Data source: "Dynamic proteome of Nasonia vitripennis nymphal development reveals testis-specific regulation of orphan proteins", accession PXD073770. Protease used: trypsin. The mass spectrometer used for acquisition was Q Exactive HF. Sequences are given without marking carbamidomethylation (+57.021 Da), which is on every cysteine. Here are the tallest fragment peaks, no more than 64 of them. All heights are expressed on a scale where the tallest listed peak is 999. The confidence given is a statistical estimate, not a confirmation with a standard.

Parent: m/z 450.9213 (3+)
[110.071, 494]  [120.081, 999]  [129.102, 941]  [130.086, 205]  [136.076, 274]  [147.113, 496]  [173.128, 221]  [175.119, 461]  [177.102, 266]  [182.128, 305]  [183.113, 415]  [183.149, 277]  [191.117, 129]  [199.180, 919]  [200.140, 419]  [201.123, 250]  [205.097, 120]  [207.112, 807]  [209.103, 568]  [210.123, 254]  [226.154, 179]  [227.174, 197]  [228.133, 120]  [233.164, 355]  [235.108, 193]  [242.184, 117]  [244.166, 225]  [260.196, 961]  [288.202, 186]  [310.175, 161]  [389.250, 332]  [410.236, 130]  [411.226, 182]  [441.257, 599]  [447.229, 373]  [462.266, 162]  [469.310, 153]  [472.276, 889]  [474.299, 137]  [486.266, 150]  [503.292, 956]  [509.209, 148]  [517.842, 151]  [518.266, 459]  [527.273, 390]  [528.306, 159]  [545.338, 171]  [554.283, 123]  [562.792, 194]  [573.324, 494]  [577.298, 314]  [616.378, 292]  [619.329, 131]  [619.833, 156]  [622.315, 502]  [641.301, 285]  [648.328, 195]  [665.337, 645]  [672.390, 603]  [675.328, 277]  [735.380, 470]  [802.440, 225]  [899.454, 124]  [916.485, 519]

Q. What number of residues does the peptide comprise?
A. 12 residues in total.

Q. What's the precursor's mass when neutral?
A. First m/z − 1.00728, then × 3: 1349.742 Da.

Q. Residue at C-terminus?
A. R, arginine.

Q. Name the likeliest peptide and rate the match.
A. LLAHNGEINTLR
How sure: firm, 99%
Other candidates: nothing close

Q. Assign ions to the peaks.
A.
imm. H: 110.071
y1: 175.119
a2: 199.180
b2: 227.174
y2: 288.202
y3: 389.250
y4-17: 486.266
y4: 503.292
y9-18^2: 518.266
y9^2: 527.273
y10-17^2: 554.283
y10^2: 562.792
y5: 616.378
y11^2: 619.329
y11^2 13C: 619.833
b7: 735.380
y7: 802.440
y8-17: 899.454
y8: 916.485

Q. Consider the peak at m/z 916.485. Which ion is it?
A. m/z 916.485 represents y8, namely the last 8 residues (NGEINTLR), charge 1+.